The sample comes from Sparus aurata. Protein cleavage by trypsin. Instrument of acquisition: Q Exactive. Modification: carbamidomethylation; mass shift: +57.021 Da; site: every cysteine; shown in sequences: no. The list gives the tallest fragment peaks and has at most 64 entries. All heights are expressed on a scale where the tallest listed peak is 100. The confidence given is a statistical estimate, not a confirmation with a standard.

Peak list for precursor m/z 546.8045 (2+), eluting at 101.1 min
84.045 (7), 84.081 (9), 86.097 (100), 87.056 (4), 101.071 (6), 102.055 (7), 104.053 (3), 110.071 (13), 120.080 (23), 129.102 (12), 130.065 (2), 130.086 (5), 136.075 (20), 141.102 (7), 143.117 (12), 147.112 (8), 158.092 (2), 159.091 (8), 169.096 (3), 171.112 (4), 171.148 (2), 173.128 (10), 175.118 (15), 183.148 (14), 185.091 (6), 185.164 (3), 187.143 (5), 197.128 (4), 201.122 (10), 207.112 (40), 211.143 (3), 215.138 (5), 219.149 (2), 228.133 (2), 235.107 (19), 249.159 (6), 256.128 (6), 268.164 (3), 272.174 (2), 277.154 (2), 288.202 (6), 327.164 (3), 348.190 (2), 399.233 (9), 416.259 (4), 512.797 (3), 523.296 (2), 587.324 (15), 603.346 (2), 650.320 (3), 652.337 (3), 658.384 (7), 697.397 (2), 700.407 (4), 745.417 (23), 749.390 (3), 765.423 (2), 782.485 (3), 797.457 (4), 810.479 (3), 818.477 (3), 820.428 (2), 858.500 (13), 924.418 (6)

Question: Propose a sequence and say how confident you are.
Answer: SFLSLEQIR
How sure: high

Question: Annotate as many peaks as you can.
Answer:
- imm L/I, 86.097
- a2, 207.112
- y6, 745.417
- imm F, 120.080
- b2, 235.107
- y1, 175.118
- y7, 858.500
- internal LS-CO, 173.128
- internal LS, 201.122
- y3-NH3, 399.233
- y5, 658.384
- imm E, 102.055
- imm E-H2O, 84.045
- y2, 288.202
- imm Q, 101.071
- y3, 416.259
- b3, 348.190
- y1-NH3, 158.092

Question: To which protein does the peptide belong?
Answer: Metalloendopeptidase (LOC115566826, A0A671WIS2), residues 534 to 542.